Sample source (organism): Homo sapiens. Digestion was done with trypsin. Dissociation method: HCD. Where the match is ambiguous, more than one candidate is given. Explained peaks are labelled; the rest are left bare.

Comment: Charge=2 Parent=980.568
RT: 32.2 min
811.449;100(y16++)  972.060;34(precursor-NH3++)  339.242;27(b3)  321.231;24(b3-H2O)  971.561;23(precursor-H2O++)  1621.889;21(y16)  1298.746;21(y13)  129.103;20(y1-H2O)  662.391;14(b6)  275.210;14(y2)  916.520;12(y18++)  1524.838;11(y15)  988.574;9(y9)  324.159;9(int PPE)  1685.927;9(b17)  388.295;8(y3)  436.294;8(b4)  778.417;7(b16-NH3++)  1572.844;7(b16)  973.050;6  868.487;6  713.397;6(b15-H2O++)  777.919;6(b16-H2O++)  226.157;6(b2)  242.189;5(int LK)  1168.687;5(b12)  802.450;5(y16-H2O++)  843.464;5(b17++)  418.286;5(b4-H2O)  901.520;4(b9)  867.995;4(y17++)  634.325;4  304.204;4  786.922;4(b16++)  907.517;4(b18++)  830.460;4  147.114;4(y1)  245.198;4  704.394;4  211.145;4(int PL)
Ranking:
* KPLPPEPAAAPVSTSELKK - 99%
Modifications: none | Molecular formula: C89H150N22O27 | Theoretical neutral mass: 1959.1041 Da | Explained intensity: 93% | Bonds covered: 11 of 18 | Protein: Tyrosine-protein kinase BTK (BTK, Q06187) | Organism: Homo sapiens